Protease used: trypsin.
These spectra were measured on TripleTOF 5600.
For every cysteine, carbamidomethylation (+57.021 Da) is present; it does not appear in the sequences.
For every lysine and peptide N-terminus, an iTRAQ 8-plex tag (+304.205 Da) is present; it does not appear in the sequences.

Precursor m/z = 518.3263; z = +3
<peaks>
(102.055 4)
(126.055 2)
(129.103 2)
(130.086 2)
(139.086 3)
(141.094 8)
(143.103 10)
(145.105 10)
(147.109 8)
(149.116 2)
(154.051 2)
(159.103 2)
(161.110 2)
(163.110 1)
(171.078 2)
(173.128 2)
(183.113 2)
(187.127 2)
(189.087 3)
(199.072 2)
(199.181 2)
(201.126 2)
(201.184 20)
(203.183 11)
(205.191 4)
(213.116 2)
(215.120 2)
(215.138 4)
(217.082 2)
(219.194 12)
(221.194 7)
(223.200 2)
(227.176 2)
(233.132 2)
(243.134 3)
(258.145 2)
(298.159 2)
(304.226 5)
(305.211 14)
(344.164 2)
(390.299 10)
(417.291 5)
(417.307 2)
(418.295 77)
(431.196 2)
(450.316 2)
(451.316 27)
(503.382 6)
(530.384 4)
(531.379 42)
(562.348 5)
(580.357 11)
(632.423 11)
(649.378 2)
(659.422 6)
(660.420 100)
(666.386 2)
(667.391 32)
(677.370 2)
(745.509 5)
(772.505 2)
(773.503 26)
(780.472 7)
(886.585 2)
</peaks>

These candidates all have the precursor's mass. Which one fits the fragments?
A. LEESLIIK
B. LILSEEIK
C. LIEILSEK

C

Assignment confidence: 99%
Fragment annotation: 451.32 y_1 +K, 580.36 y_2 +E, 667.39 y_3 +S, 780.47 y_4 +L, 418.30 b_1 +L, 531.38 b_2 +I, 660.42 b_3 +E, 773.50 b_4 +I, 886.59 b_5 +L, 562.35 y_2-H2O, 649.38 y_3-H2O, 390.30 a_1, 503.38 a_2, 632.42 a_3, 745.51 a_4, 189.09 internal SE-CO, 199.07 internal SE-H2O, 199.18 internal IL-CO, 215.14 internal IE-CO, 217.08 internal SE, 227.18 internal IL, 243.13 internal IE, 102.06 E immonium, 305.21 whole tag